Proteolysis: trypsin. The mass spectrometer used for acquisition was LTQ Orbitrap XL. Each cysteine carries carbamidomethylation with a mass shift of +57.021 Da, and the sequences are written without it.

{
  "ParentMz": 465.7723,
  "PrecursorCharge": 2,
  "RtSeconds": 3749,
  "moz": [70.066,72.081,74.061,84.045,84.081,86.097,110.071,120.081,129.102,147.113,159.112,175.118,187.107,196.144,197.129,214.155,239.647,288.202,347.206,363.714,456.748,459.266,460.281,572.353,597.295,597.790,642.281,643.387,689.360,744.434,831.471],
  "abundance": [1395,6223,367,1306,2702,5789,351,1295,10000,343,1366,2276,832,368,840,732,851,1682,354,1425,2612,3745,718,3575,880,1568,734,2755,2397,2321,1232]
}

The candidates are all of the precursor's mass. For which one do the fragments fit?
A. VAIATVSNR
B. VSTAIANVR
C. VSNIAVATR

VSTAIANVR, choice B. Matched fragment ions of the b and y series: 2 for A, 7 for B and 5 for C.

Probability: 0.99
Peak assignments:
- 72.081: imm V
- 74.061: imm T
- 86.097: imm L/I
- 159.112: a2
- 175.118: y1
- 187.107: b2
- 363.714: y7-18^2
- 459.266: y4
- 572.353: y5
- 643.387: y6
- 744.434: y7
- 831.471: y8